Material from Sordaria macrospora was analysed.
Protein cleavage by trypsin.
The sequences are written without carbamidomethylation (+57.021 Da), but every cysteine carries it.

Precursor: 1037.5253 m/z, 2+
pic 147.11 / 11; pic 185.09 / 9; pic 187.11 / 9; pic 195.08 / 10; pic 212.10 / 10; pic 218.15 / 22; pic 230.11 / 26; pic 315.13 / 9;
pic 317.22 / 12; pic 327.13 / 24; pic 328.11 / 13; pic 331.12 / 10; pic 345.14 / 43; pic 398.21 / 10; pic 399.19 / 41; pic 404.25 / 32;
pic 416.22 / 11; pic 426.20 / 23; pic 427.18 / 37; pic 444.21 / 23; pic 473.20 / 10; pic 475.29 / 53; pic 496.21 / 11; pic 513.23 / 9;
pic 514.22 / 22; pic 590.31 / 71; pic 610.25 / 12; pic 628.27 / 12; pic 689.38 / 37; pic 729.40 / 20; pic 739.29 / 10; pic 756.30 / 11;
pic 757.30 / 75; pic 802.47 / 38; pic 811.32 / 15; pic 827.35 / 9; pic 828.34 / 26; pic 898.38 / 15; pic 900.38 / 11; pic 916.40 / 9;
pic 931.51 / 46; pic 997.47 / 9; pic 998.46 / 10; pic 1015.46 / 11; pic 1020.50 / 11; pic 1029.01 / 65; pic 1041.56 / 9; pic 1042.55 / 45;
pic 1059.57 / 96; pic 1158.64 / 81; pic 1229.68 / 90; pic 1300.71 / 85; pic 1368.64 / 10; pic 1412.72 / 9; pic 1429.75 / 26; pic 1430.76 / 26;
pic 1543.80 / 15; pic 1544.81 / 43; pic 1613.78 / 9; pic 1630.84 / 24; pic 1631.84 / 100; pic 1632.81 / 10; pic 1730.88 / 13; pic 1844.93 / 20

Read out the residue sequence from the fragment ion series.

Taking the precursor at m/z 1037.5253 with its charge of 2+, we get a neutral mass of 2073.036 Da.

Reading from the C-terminal end, the y series starts at water plus a proton (19.018):
y1 147.11: +128.09 = K
y2 218.15: +71.04 = A
y3 317.22: +99.07 = V
y4 404.25: +87.03 = S
y5 475.29: +71.04 = A
y6 590.31: +115.02 = D
y7 689.38: +99.07 = V
y8 802.47: +113.09 = L/I
y9 931.51: +129.04 = E
y10 1059.57: +128.06 = Q
y11 1158.64: +99.07 = V
y12 1229.68: +71.04 = A
y13 1300.71: +71.03 = A
y14 1429.75: +129.04 = E
y15 1543.80: +114.05 = N
y16 1630.84: +87.04 = S
y18 1844.93: +214.09 = possibly D + V
Remaining mass between the last y ion and MH+: 229.11 = possibly Q + T

b-ion ladder, read starting at the N-terminus, from a single proton (1.007):
b2 230.11: +229.10 = possibly Q + T
b3 345.14: +115.03 = D
b4 444.21: +99.07 = V
b ion 916.40: +472.19 = a gap that this step does not resolve
b ion 1015.46: +99.06 = V

Reading, N- to C-terminus: {229.10}DVSNEAAVQELVDASVAK (unresolved stretches are given as masses). Any L could be I.

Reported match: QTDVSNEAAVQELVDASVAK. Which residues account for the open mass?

QT weighs 229.106, for the gap of 229.10.
Calculated mass 2073.023 Da; observed 2073.036 Da.

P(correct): 90%
Identified fragments:
y1 147.11
VS internal 187.11
b2-H2O 212.10
y2 218.15
b2 230.11
NEA internal 315.13
y3 317.22
b3-H2O 327.13
b3-NH3 328.11
SNE internal 331.12
b3 345.14
y4 404.25
a4 416.22
b4-H2O 426.20
b4-NH3 427.18
b4 444.21
y5 475.29
b5-H2O 513.23
b5-NH3 514.22
y6 590.31
y7 689.38
b7-NH3 757.30
y8 802.47
b8-H2O 827.35
b8-NH3 828.34
b9-H2O 898.38
b9 916.40
y9 931.51
b10-H2O 997.47
b10 1015.46
p-NH3(2+) 1029.01
y10-H2O 1041.56
y10-NH3 1042.55
y10 1059.57
y11 1158.64
y12 1229.68
y13 1300.71
b13-NH3 1368.64
y14-NH3 1412.72
y14 1429.75
y14 M+1 1430.76
y15 1543.80
y16 1630.84
y18 1844.93